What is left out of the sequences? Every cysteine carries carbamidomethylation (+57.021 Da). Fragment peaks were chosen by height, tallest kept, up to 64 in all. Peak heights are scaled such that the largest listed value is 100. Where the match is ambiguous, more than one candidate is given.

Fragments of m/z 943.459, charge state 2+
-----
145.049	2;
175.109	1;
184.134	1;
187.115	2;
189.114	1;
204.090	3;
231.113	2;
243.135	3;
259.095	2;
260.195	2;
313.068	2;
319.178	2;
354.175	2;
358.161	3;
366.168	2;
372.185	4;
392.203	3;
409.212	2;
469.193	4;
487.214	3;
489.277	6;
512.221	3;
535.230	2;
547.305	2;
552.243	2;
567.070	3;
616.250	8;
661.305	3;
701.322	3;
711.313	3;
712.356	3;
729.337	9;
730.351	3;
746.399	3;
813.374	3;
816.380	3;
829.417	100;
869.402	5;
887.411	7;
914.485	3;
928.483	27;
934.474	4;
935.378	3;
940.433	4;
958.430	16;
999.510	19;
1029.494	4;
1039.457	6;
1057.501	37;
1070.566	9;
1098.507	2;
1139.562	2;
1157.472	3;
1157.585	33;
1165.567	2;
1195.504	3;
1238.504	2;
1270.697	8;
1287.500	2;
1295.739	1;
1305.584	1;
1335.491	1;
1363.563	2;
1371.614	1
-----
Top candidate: EDLEEISAAVPAGDVAGSR [0.98]
Formula: C78H128N22O32
Theoretical neutral mass: 1884.9065 Da
Observed mass: 1884.903 Da
Residues the ladder does not order: E1-L3, P11-D14, V15-A16, G17-R19
Fragment ions: y3+ = 319.178, y5+ = 489.277, y9+ = 829.417, y10+ = 928.483, y11+ = 999.510, y12+ = 1070.566, y13+ = 1157.585, y14+ = 1270.697, b3+ = 358.161, b5+ = 616.250, b6+ = 729.337, b8+ = 887.411, b9+ = 958.430, b10+ = 1057.501, y13-H2O+ = 1139.562, b4-H2O+ = 469.193, b6-H2O+ = 711.313, b8-H2O+ = 869.402, b9-H2O+ = 940.433, prec-H2O++ = 934.474, int LE = 243.135

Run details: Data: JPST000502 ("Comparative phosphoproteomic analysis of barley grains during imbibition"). Recorded for this sample: organism: Hordeum vulgare; strain: Golden Promise; material: embryo; extract: phosphopeptide enrichment (HAMMOC, titania). Digestion enzyme: trypsin. The experiment used TripleTOF 5600 as its mass spectrometer.